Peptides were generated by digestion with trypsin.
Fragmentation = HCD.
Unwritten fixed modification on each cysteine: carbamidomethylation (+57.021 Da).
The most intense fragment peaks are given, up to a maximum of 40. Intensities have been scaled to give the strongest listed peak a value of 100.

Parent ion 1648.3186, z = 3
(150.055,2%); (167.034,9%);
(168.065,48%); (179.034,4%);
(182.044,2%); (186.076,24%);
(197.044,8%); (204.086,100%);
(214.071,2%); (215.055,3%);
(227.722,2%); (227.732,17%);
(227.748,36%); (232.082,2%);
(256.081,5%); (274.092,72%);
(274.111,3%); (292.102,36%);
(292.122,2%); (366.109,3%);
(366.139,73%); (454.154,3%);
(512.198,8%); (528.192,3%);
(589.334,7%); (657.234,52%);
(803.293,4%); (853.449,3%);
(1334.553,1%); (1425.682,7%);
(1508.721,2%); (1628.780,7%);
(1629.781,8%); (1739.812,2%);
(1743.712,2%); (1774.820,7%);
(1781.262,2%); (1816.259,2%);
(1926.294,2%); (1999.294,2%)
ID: no peptide assigned